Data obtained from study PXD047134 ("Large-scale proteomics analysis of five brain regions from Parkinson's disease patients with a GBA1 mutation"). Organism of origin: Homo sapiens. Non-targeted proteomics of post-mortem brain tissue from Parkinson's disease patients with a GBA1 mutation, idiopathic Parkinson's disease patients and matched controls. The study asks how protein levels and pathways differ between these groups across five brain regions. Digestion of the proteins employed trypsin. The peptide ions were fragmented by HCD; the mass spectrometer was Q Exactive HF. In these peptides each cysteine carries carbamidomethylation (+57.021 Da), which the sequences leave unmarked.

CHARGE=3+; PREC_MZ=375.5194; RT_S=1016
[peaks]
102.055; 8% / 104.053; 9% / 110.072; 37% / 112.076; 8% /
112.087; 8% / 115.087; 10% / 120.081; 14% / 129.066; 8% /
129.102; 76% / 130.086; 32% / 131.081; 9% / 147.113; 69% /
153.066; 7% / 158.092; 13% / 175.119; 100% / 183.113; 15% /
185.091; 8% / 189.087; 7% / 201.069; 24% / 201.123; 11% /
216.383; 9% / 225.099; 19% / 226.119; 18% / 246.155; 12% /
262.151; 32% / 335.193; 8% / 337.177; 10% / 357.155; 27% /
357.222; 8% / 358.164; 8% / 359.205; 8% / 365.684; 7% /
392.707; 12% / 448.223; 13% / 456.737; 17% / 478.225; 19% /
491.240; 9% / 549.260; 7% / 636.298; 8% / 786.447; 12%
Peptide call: DPQGRPDSPR
Estimated confidence: highly likely
Modified residues: none
Theoretical neutral mass: 1123.5370 Da
Error: -0.6 ppm
Explained intensity: 26%
Cleavages seen: 5 of 9
Order not fixed by the main ion series: G4-D7, S8-P9
Annotation: {"immonium R-NH3": 112.087, "y(1)-NH3": 158.092, "y(1)": 175.119, "a(2)": 185.091, "y(9)^3": 337.177, "y(3)": 359.205, "y(7)^2": 392.707, "y(8)-NH3^2": 448.223, "y(8)^2": 456.737}